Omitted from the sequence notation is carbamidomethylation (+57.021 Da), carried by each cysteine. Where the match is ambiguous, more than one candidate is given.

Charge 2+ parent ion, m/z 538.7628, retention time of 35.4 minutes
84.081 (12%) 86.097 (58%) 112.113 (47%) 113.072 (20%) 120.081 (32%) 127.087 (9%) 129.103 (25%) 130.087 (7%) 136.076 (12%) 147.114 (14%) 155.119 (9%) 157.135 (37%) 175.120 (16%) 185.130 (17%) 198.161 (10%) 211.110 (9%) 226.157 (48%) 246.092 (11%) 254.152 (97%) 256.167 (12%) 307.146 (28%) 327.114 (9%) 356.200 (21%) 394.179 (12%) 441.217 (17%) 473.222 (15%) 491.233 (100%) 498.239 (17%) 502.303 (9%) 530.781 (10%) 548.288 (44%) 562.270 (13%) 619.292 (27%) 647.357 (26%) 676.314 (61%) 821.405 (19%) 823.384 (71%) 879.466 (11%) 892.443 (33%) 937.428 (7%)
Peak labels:
- y(1) +K, 147.114
- y(2) +C, 307.146
- y(3) +S, 394.179
- y(4) +P, 491.233
- y(5) +A, 562.270
- y(6) +G, 619.292
- y(7) +G, 676.314
- y(8) +F, 823.384
- y(9) +N, 937.428
- b(2) +(+26)-IN, 254.152
- y(1)-H2O, 129.103
- y(1)-NH3, 130.087
- y(4)-H2O, 473.222
- b(4)-NH3, 441.217
- b(5)-NH3, 498.239
- a(1), 112.113
- a(2), 226.157
- K-NH3 immonium, 84.081
- L/I immonium, 86.097
- F immonium, 120.081
Putative peptide: (+26)-INFGGAPSCK [high]
Precursor mass error: -0.9 ppm | Share of listed intensity explained: 67% | Backbone bonds with an ion: 9 of 9 | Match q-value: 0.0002 | Order taken from the database: none

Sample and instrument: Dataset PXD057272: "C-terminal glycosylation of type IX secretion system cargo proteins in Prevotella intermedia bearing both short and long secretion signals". Sample organism: Prevotella intermedia ATCC 25611 = DSM 20706. The study characterises C-terminal glycosylation and signal cleavage of type IX secretion system cargo proteins in Prevotella intermedia, which carry short or long C-terminal signal domains. Membrane and outer membrane vesicle fractions were partially deglycosylated, separated by SDS-PAGE into gel segments and analysed by LC-MS/MS; culture fluid proteins below 10 kDa were analysed to locate cleavage sites. The sample: strain: ATCC 25611; medium: brain-heart infusion and tryptic soy broth with hemin, vitamin K and cysteine; time: 24 h growth. Protein cleavage by trypsin. The measurements were made on Orbitrap Fusion Lumos.